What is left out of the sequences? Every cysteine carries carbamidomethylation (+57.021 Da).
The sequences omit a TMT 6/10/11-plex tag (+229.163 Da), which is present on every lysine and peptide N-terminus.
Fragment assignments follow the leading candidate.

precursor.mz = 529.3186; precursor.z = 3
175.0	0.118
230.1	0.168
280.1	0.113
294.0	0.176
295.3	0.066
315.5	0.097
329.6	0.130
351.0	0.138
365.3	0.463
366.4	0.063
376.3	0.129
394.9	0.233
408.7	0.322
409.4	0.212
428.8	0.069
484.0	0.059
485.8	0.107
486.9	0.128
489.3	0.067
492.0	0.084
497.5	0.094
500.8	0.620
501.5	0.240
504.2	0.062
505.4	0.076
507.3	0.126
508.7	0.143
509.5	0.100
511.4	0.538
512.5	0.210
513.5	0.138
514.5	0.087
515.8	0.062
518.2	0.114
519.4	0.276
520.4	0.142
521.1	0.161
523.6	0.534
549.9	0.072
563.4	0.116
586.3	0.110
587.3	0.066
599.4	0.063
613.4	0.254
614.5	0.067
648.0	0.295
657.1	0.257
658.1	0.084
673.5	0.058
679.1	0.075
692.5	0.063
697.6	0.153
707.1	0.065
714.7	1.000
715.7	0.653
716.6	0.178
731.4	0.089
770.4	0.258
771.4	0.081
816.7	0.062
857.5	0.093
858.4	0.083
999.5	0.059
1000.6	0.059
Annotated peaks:
- y1 +R, 175.0
- y4 +QSV, 489.3
- y5 +P, 586.3
- y6 +S, 673.5
- y7 +P, 770.4
- y8 +S, 857.5
- y10 +AA, 999.5
- b2²⁺ +KA, 329.6
- b3²⁺ +A, 365.3
- b4 +S, 816.7
- b4²⁺, 408.7
- b6 +PS, 1000.6
- b8²⁺ +PQ, 613.4
- b9²⁺ +S, 657.1
- b9-H2O²⁺, 648.0
- b10-H2O²⁺, 697.6
- y5²⁺ or b1²⁺, 294.0
- precursor-H2O³⁺, 523.6
- y7 M+1, 771.4
Sequences that fit:
  KAASPSPQSVR	99%
Calculated monoisotopic mass: 1584.9353 Da; Intensity explained: 32%; Cleavages seen: 10 of 10; Protein: Serine/arginine repetitive matrix protein 1 (SRRM1, Q8IYB3); Residues: 735-745; Measured neutral mass: 1584.934 Da; Order not shown by the fragments: none

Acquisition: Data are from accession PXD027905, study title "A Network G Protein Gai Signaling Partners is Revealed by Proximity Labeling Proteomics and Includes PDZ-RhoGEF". Sample species: Homo sapiens. Cleaved with trypsin. Instrument: Orbitrap Fusion, CID. Fragments were measured at unit resolution, so match them within 0.5 m/z.